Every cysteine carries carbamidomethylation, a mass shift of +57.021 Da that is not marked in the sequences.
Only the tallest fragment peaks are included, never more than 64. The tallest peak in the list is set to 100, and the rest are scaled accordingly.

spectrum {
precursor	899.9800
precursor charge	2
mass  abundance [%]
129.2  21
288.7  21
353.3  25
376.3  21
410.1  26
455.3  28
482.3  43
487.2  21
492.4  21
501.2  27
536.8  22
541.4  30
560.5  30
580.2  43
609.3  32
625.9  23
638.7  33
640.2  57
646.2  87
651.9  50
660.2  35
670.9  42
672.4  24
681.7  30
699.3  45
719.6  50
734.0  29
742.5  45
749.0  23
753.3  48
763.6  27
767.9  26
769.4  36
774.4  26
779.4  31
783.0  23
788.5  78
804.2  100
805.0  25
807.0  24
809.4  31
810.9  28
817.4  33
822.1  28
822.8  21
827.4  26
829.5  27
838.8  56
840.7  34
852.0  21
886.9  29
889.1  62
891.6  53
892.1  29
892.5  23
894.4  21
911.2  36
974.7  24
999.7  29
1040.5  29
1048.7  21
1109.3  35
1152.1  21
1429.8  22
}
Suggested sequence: QIQELGDKVPEADKTK
Match confidence: 0.90
Modifications: none | Formula: C77H131N21O28 | Calculated monoisotopic mass: 1797.9472 Da | Precursor error: -1.0 ppm | Intensity explained: 12% | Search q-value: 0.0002 | Organism: Trichodesmium erythraeum | Neutral mass: 1797.945 Da
Peak identities: y(7) (788.5); b(4)-NH3 (482.3); y(14) 2+ (779.4); b(3)-NH3 (353.3); y(13) (1429.8); b(8)-H2O (894.4); y(3) (376.3); y(1)-H2O (129.2)

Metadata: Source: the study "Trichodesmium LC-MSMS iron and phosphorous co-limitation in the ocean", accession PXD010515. The analysed material came from Trichodesmium erythraeum IMS101. Conditions of this sample: strain: IMS101. The enzyme used for digestion was trypsin. The instrument used was Orbitrap Fusion. Fragment tolerance: 0.5 m/z.